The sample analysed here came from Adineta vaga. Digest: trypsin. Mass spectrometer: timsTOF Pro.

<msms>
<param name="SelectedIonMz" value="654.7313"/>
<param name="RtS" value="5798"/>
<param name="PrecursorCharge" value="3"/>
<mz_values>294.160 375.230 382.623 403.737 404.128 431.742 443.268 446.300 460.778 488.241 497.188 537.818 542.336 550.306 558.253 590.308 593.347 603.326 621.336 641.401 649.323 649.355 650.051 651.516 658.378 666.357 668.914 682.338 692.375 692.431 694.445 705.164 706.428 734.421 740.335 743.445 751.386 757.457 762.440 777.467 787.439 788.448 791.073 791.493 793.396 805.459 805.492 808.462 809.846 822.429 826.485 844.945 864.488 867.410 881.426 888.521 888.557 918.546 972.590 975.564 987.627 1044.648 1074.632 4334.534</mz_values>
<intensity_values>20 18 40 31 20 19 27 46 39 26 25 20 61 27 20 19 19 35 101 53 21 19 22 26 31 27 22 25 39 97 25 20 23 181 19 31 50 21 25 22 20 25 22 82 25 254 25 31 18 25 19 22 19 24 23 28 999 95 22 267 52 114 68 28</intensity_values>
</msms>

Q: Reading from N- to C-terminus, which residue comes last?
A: Lysine, i.e. K.

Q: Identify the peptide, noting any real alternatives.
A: EHLGLALALGVPVFVVVTK 99%

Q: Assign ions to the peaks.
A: 888.557 is y8; 975.564 is b10; 805.459 is b8; 734.421 is b7; 1044.648 is y10; 621.336 is b6; 692.431 is y6; 918.546 is b9; 1074.632 is b11; 542.336 is int(PVFVV); 641.401 is int(PVFVVV); 987.627 is y9; 446.300 is y4; 603.326 is b6-H2O; 443.268 is int(VPVF); 706.428 is a7; 777.467 is a8; 537.818 is b11++

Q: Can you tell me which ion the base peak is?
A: You are looking at y8 at m/z 888.557, which corresponds to the last 8 residues (PVFVVVTK), charge 1+.

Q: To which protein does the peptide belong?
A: GTP-binding protein 1 (EDS130_LOCUS6050, A0A813UAM5, Adineta ricciae), residues 268 to 286; it is shared, with other genes numbering 1.

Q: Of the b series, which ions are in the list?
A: b6, b7, b8, b9, b10 and b11.